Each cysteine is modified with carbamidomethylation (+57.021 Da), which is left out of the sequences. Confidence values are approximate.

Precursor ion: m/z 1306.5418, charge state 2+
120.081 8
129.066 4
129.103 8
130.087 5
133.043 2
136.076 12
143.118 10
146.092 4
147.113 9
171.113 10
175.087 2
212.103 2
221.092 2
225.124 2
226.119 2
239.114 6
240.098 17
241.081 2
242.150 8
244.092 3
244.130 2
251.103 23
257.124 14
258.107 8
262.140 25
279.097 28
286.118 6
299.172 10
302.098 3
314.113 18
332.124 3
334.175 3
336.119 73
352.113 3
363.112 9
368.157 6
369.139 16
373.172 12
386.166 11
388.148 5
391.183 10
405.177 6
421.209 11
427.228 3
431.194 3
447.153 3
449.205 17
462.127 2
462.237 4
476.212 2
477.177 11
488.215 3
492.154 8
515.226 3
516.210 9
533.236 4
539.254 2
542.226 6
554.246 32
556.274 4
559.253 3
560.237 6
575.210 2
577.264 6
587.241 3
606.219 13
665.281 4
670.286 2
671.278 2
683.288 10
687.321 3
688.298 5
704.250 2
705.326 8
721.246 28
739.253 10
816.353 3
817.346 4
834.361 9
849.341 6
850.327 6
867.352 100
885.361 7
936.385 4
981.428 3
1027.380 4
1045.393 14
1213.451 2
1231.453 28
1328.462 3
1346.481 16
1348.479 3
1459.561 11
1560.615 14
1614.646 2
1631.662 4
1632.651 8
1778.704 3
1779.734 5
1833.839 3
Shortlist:
- DYGLQQEFATLDGECW[Oxidation]EYEDK | fairly high
Elemental formula: C114H158N26O43S
Error: -0.2 ppm
Matched intensity: 78%
Bonds covered: 18 of 20
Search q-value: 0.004
Order not shown by the fragments: D1-Y2, G13-E14
Assignments: y1 +K = 147.113, y2 +D = 262.140, y3 +E = 391.183, y4 +Y = 554.246, y5 +E = 683.288, y6 +W[Oxidation] = 885.361, y7 +C = 1045.393, y9 +GE = 1231.453, y10 +D = 1346.481, y11 +L = 1459.561, y12 +T = 1560.615, y13 +A = 1631.662, y14 +F = 1778.704, b2 +DY = 279.097, b3 +G = 336.119, b4 +L = 449.205, b5 +Q = 577.264, b6 +Q = 705.326, b7 +E = 834.361, b8 +F = 981.428, y1-H2O = 129.103, y1-NH3 = 130.087, y2-H2O = 244.130, y3-H2O = 373.172, y5-H2O = 665.281, y6-H2O = 867.352, y7-H2O = 1027.380, y9-H2O = 1213.451, y10-H2O = 1328.462, b4-H2O = 431.194, b5-H2O = 559.253, b5-NH3 = 560.237, b6-NH3 = 688.298, b7-H2O = 816.353, a2 = 251.103, a4 = 421.209, GL-CO internal = 143.118, GL internal = 171.113, YG internal = 221.092, QE-H2O internal = 240.098, LQ internal = 242.150, QQ internal = 257.124, QE internal = 258.107, GLQ internal = 299.172, DGE internal = 302.098, W[Oxidation]E-H2O internal = 314.113, W[Oxidation]E internal = 332.124, YGL internal = 334.175, CW[Oxidation] internal = 363.112, QQE-H2O internal = 368.157, QQE internal = 386.166, QEF internal = 405.177, GLQQ internal = 427.228, DGEC internal = 462.127, YGLQ internal = 462.237, QEFA internal = 476.212, ECW[Oxidation] internal = 492.154, QQEF internal = 533.236, immonium F = 120.081, immonium C(cam) = 133.043, immonium Y = 136.076

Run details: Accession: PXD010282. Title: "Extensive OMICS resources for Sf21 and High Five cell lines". The study covers Spodoptera frugiperda and Trichoplusia ni. The sample: strain: Sf21; material: cells; extract: tryptic peptides, high pH reversed-phase prefractionated; method: MaxQuant Andromeda peak list, HCD FTMS. enzyme=trypsin. Processing: isotope clusters collapsed and converted to charge 1; other peaks left as measured.